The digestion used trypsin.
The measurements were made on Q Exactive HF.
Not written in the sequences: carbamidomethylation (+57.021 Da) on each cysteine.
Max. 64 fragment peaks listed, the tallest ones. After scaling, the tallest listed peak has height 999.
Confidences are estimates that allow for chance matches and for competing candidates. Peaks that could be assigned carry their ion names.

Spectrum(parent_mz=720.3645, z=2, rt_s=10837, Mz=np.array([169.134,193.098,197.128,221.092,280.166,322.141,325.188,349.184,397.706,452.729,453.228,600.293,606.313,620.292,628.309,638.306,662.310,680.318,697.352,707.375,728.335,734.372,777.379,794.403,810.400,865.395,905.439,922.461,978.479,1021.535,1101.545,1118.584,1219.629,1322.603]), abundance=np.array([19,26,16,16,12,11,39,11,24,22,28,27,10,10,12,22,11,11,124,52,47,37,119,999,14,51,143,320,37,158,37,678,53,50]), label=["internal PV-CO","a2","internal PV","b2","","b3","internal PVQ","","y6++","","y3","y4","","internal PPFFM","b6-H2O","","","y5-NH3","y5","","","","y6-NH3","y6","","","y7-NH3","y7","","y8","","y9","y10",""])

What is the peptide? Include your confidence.
GYTPVQPPFFMR
Confidence in the match: 99%

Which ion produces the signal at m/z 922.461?
m/z: 922.461 | Ion: y7 | Description: the last 7 residues (QPPFFMR), charge 1+